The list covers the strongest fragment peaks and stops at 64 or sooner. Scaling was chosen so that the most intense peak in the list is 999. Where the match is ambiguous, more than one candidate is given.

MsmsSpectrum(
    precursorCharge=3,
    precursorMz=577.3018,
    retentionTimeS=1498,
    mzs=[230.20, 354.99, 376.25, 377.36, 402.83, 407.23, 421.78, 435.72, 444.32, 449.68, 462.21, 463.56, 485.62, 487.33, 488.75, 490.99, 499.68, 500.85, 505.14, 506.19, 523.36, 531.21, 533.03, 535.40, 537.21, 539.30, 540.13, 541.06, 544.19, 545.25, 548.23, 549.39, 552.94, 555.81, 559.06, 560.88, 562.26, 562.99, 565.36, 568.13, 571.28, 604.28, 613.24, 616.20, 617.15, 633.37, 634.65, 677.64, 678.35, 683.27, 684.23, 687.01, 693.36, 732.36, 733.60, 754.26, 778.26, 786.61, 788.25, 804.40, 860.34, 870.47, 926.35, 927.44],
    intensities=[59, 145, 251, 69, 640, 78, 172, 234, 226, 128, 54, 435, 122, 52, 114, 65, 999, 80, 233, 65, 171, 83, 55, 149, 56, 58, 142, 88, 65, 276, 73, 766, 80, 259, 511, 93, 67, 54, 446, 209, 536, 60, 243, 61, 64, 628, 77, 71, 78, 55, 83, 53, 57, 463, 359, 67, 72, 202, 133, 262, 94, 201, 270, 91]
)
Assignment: (tmt)-DEMQHQVQEK(tmt) (confidence 99%)
Modified residues: a TMT 6/10/11-plex tag on the N-terminus and a TMT 6/10/11-plex tag on K10
Formula: C67[13C]8H122N18[15N]2O24S
Theoretical neutral mass: 1728.8871 Da
Bond coverage: 6 of 9
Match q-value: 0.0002
Protein: Dedicator of cytokinesis 2 (DOCK2, A0A4X1U8W3)
Taxon: Sus scrofa
Neutral mass: 1728.884 Da
Fragment ions: y1 at 376.25; y1 isotope at 377.36; y5-H2O++ at 421.78; b5++ at 435.72; y2-H2O at 487.33; b6++ or y6++ at 499.68; y2 at 505.14; y2 isotope at 506.19; b7++ at 549.39; precursor-H2O+++ at 571.28; b8++ at 613.24; y3 at 633.37; y9++ at 693.36; y4 at 732.36; y5 at 860.34; b5 at 870.47

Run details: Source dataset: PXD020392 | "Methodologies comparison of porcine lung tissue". The biological source of the sample is Sus scrofa domesticus. Conditions of this sample: material: lung tissue; tmt mix: control and hydrogen sulfide inhalation lung samples; fraction: fraction 4. Digestion was done with trypsin. Instrument: Orbitrap Fusion Lumos (fragmentation by CID). Fragment masses are of low resolution, good to about 0.5 m/z.